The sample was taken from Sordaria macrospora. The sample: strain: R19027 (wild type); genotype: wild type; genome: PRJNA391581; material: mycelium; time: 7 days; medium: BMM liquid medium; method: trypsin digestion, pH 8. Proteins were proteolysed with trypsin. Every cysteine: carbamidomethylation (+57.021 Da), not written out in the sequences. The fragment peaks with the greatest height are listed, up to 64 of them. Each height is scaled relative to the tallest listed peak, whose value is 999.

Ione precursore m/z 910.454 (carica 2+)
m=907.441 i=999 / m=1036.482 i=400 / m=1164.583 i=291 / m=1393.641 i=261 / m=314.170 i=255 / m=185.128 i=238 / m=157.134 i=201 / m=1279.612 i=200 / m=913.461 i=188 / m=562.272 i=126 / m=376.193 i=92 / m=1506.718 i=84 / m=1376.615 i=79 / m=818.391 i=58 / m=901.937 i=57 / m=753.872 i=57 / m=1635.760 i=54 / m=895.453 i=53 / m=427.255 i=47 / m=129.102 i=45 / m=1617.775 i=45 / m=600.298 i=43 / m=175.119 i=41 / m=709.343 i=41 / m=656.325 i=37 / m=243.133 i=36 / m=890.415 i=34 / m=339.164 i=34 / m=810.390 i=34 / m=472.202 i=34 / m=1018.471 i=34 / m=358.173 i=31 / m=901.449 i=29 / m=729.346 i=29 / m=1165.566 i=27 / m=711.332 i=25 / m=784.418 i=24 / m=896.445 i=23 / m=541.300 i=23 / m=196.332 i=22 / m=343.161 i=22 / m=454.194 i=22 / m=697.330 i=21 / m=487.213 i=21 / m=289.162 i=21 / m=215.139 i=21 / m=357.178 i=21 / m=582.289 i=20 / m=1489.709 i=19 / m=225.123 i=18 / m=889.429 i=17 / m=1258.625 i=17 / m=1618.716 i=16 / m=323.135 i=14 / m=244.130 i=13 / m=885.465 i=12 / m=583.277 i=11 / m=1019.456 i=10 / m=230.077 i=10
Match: AIELNDKEPTFWSNR
Reliability: near certain, 99%
Not ruled out: none in contention
Molecular formula: C81H122N22O26
Calculated mass: 1818.8901 Da
Intensity explained: 94%
Bond coverage: 13 of 14
Annotation:
a2 157.134
y1 175.119
b2 185.128
IE-CO internal 215.139
IE-H2O internal 225.123
ND internal 230.077
IE internal 243.133
DK internal 244.130
y2 289.162
b3 314.170
ELN-H2O internal 339.164
LND internal 343.161
ELN internal 357.178
NDK internal 358.173
y3 376.193
b4 427.255
ELND internal 472.202
NDKE internal 487.213
b5 541.300
y4 562.272
b6 656.325
y11²⁺ 697.330
y5 709.343
y12²⁺ 753.872
b7 784.418
y6 810.390
y13²⁺ 818.391
a8 885.465
y7-H2O 889.429
y7-NH3 890.415
b8-H2O 895.453
b8-NH3 896.445
p-H2O²⁺ 901.449
p-NH3²⁺ 901.937
y7 907.441
b8 913.461
y8-H2O 1018.471
y8-NH3 1019.456
y8 1036.482
y9 1164.583
b11 1258.625
y10 1279.612
y11-NH3 1376.615
y11 1393.641
y12-NH3 1489.709
y12 1506.718
y13-H2O 1617.775
y13 1635.760